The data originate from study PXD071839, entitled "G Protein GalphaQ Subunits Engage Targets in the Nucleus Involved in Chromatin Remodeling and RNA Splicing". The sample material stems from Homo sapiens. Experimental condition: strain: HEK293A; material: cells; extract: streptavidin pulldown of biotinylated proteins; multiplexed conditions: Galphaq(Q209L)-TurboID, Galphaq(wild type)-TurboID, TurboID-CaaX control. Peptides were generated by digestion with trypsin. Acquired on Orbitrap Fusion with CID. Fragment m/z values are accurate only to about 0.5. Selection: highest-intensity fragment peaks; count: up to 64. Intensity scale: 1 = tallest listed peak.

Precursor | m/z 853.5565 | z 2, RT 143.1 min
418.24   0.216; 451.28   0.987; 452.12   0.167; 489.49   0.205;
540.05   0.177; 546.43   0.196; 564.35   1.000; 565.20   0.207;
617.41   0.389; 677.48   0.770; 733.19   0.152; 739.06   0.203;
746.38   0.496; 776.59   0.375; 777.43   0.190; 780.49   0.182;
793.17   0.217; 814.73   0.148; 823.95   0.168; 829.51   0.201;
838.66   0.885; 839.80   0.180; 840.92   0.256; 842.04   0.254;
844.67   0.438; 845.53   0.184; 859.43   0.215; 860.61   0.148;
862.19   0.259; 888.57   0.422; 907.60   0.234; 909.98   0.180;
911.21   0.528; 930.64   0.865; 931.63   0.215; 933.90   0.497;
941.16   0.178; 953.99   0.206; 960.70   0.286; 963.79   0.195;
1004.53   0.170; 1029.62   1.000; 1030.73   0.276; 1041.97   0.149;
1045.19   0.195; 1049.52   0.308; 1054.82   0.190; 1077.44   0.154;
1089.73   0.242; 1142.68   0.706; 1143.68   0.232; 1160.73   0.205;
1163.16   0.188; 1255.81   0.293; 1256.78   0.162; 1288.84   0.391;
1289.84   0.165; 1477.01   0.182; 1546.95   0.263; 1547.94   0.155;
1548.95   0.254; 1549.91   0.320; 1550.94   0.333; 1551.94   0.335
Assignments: 418.24 b1, 451.28 y1, 452.12 y1 13C, 546.43 b2 or y2-18, 564.35 y2, 565.20 y2 13C, 617.41 b3, 677.48 y3, 746.38 b4, 776.59 y4, 777.43 y4 13C, 844.67 precursor-18^2, 859.43 b5, 860.61 b5 13C, 930.64 b6, 931.63 b6 13C, 960.70 y6, 1029.62 b7, 1030.73 b7 13C, 1089.73 y7, 1142.68 b8, 1143.68 b8 13C, 1160.73 y8, 1255.81 b9, 1256.78 b9 13C, 1288.84 y9, 1289.84 y9 13C
Candidate: [+304.2071]-IQAELAVILK[+304.2071]
Assignment confidence: very strong, 99%
Precursor mass error: -0.8 ppm
Backbone bonds with an ion: 9 of 9
Observed mass: 1705.098 Da
Order not shown by the fragments: none